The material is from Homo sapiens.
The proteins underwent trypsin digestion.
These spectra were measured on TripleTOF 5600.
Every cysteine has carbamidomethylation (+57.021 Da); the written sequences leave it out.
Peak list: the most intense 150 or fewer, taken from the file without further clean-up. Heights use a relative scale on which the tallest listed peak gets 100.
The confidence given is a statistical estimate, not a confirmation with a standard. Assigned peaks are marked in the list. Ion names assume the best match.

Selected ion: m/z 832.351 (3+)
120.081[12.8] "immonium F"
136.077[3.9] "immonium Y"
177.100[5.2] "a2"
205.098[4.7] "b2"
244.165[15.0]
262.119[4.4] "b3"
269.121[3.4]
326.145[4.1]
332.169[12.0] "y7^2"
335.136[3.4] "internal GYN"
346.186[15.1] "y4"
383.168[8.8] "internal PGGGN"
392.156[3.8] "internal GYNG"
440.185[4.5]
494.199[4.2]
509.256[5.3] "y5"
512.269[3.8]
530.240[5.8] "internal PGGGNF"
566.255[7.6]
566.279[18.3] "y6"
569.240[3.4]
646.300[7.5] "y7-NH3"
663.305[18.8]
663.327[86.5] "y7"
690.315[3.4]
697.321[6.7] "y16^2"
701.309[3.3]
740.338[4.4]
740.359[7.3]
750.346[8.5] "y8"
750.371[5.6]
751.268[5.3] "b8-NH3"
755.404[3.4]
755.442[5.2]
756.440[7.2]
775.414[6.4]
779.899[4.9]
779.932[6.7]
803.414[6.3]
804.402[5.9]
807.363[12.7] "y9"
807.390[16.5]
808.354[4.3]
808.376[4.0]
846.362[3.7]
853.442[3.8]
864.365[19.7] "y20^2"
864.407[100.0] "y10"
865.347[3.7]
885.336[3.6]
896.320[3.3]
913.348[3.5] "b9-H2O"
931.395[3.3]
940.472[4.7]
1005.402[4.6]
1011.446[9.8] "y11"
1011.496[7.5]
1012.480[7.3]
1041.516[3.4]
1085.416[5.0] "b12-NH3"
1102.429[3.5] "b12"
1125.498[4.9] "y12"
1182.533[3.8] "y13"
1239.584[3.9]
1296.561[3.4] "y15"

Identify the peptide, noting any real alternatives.
GFGDGYNGYGGGPGGGNFGGSPGYGGGR (99%)